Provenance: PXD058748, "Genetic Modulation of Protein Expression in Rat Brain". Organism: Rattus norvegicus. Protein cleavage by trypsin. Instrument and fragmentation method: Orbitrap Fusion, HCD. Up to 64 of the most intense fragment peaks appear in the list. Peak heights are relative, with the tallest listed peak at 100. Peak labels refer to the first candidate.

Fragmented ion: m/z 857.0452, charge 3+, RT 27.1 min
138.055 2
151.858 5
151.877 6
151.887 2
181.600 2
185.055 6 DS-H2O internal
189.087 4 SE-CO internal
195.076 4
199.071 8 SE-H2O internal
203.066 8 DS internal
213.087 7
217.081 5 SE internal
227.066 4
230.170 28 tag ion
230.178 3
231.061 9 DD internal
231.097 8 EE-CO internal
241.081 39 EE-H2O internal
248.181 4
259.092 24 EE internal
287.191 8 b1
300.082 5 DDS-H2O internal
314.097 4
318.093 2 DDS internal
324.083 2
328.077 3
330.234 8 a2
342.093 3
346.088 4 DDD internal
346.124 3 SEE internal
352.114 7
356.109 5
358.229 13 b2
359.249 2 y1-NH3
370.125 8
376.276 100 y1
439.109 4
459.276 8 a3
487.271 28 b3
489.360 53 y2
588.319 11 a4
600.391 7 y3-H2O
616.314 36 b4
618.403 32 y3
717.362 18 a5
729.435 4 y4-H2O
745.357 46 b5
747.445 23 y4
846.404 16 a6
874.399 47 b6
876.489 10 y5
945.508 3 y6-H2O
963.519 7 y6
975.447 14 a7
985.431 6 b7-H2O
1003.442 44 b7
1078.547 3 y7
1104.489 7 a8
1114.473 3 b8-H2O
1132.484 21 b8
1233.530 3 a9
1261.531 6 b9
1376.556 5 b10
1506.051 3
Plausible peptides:
  (+229.16)-GAEEEEEEEDDDSEEEIK(+229.16) [0.99]
Monoisotopic mass: 2568.1128 Da | Precursor neutral mass: 2568.114 Da | Stretches of unproven order: none